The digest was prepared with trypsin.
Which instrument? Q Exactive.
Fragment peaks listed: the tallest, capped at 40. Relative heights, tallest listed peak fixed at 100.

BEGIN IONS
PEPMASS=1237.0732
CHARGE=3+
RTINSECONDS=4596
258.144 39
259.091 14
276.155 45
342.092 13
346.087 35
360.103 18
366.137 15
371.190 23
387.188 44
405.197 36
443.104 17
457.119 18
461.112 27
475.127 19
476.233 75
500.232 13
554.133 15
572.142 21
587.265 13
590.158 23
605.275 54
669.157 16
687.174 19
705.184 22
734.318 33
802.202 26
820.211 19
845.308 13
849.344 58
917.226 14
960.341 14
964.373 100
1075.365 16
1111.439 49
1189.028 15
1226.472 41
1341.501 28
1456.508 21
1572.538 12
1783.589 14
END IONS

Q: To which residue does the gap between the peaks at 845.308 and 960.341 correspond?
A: Observed 115.033, residue mass 115.027, matched to aspartate (D).

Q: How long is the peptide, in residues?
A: 32 amino acid residues.

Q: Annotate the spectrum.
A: 964.373: y(8); 476.233: y(4); 849.344: y(7); 605.275: y(5); 1111.439: y(9); 276.155: y(2); 387.188: y(3)-H2O; 1226.472: y(10); 258.144: y(2)-H2O; 405.197: y(3); 346.087: internal DDD; 734.318: y(6); 1341.501: y(11); 461.112: internal DDDD; 371.190: b(4); 1456.508: y(12); 475.127: internal DEDD; 360.103: internal DED; 1075.365: b(10); 960.341: b(9); 259.091: internal EE; 1783.589: y(15)-H2O; 845.308: b(8); 342.092: internal DED-H2O; 587.265: y(5)-H2O; 500.232: b(5)

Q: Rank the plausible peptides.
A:
  LAADEDDDDDDEDDDDEDDDDDDFDDEEAEEK (confidence 0.99)

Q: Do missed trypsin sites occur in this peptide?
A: The peptide contains none.

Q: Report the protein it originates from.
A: Nucleophosmin (NPM1, F7AWJ2, Macaca mulatta), residues 158 to 189 (not unique: other genes encoding it, 2).